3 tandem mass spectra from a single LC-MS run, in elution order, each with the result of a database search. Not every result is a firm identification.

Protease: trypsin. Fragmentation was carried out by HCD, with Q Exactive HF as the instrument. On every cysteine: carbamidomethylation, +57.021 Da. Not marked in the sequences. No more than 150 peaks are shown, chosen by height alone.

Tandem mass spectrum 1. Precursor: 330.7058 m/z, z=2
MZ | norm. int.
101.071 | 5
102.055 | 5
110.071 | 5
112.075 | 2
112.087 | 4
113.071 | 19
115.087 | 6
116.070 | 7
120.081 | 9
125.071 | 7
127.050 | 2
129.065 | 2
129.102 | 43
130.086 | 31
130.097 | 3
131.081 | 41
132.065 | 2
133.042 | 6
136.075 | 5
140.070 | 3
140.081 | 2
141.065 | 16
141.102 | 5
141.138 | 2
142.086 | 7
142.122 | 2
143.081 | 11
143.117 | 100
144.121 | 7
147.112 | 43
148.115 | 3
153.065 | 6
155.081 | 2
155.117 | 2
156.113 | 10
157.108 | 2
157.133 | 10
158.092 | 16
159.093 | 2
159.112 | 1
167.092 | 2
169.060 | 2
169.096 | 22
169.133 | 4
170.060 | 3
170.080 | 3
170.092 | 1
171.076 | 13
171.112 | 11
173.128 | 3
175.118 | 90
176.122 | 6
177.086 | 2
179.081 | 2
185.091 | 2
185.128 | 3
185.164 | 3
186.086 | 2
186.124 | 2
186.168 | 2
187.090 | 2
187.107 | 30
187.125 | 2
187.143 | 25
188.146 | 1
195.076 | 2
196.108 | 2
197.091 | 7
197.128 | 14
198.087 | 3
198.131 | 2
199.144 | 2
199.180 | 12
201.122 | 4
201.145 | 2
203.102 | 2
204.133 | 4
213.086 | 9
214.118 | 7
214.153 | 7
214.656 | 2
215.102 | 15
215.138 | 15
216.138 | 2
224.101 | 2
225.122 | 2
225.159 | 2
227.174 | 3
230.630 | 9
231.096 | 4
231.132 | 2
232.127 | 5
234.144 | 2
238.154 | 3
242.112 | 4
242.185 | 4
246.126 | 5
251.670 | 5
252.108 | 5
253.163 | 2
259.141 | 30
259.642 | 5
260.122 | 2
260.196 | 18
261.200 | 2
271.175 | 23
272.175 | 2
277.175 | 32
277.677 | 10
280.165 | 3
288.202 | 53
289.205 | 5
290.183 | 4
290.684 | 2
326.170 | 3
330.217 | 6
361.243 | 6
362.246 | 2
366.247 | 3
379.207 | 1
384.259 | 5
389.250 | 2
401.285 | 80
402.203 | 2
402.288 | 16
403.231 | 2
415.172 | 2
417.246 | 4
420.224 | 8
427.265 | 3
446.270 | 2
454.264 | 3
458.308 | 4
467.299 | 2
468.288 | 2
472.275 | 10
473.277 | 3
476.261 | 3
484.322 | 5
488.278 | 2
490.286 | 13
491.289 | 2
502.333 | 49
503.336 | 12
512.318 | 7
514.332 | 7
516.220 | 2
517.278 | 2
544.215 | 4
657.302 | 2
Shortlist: unassigned
Measured neutral mass: 659.397 Da

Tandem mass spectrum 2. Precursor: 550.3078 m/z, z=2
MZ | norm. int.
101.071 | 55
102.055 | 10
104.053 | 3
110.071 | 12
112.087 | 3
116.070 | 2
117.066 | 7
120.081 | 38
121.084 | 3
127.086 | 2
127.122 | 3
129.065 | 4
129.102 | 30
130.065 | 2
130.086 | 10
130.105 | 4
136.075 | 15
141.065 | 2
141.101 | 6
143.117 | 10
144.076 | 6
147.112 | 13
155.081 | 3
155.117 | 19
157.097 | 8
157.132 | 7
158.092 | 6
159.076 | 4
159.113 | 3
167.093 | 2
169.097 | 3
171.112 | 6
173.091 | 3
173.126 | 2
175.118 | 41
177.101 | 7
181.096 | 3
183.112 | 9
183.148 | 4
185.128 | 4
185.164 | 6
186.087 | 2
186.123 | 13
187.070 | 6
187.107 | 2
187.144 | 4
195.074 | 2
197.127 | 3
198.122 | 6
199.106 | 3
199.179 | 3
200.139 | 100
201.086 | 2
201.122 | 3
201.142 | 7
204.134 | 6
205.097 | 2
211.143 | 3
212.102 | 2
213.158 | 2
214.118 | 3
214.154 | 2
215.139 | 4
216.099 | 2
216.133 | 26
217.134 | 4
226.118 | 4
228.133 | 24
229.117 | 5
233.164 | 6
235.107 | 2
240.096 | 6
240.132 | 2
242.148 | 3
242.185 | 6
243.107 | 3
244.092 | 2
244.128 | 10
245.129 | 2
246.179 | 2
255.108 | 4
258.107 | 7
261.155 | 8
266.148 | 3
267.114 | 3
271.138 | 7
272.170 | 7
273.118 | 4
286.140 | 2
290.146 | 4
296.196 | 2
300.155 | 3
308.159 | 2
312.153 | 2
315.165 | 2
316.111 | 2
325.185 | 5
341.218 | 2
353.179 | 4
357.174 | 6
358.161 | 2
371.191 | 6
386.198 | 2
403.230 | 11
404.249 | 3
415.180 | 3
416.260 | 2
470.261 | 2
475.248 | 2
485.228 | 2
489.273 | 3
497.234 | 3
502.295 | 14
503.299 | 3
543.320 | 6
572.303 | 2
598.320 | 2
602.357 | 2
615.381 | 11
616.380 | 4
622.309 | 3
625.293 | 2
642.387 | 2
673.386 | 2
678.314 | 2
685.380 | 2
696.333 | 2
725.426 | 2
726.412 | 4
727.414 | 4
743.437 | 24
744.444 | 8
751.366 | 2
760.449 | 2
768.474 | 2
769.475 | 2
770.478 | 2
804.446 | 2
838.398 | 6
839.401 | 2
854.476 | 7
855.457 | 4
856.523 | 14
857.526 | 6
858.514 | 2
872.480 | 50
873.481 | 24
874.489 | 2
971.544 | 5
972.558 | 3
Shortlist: no reliable match
Measured neutral mass: 1098.601 Da

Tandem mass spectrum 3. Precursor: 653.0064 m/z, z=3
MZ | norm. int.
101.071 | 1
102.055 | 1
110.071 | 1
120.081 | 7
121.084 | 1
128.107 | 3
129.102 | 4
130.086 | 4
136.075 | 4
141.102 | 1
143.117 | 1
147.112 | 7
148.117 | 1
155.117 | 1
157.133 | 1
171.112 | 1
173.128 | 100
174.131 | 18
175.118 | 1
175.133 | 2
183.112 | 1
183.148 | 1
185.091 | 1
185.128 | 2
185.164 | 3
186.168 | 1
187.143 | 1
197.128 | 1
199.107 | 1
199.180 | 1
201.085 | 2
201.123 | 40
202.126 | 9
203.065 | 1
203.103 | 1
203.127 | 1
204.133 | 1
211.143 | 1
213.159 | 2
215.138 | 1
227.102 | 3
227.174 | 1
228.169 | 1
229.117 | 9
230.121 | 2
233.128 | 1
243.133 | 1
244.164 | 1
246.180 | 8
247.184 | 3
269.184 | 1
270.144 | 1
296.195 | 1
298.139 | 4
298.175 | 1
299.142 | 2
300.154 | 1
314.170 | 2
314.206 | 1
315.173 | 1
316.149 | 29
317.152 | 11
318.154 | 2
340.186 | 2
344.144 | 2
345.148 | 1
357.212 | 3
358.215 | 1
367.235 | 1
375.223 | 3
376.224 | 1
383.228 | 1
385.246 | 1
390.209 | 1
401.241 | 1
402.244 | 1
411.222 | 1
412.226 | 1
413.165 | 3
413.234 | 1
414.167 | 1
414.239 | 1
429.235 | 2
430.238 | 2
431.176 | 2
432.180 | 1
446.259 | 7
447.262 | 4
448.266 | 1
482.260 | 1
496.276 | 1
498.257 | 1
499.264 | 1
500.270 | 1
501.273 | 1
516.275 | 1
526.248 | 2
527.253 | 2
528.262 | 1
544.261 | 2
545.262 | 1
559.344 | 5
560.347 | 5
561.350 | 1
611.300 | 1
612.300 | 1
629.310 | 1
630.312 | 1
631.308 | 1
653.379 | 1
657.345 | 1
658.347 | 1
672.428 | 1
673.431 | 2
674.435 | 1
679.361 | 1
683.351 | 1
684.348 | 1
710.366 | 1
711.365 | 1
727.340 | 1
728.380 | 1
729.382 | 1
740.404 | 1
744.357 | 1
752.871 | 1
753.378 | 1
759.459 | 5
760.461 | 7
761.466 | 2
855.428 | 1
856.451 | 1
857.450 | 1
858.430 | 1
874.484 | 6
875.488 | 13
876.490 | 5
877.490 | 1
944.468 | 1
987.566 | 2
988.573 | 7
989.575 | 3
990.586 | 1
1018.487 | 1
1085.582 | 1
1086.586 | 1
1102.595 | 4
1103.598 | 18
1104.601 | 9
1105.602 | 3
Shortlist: no peptide assigned
Measured neutral mass: 1955.997 Da